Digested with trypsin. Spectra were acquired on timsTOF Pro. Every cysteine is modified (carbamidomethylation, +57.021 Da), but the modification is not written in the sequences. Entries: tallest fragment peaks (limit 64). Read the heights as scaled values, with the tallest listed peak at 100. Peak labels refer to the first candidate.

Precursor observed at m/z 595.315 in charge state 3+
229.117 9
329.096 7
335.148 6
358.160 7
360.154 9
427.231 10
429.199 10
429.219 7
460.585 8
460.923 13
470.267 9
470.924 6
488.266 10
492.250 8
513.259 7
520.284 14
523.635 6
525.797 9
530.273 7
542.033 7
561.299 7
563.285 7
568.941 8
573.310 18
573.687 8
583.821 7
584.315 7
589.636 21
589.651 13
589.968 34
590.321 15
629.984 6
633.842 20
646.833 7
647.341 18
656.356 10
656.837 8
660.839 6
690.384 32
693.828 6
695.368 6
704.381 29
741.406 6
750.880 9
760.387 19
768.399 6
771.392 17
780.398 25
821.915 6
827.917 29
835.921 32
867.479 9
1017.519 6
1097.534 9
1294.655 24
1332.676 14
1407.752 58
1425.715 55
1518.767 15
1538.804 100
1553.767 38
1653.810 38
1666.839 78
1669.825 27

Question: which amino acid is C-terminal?
Valine (V)

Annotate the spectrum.
835.921,y14²⁺
229.117,b2
358.160,b3
429.199,b4
1294.655,b11
1407.752,b12
704.381,b12²⁺
1538.804,b13
1666.839,b14
360.154,y3-NH3
1097.534,y9-NH3
1653.810,y14-NH3
695.368,b12-H2O²⁺
589.636,precursor-NH3³⁺
589.968,precursor-NH3³⁺ 13C

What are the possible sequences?
IDEALKTKEHEIMQV
Match probability: 0.99
Alternative assignments: nothing close

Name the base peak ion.
That peak, m/z 1538.804, is b13: the first 13 residues (IDEALKTKEHEIM), charge 1+.

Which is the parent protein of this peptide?
Ribosome-recycling factor (frr, B8GWS0), residues 174 to 188.

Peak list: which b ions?
b2, b3, b4, b11, b12, b13 and b14.

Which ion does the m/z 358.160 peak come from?
The peak at m/z 358.160 is b3: the first 3 residues (IDE), charge 1+.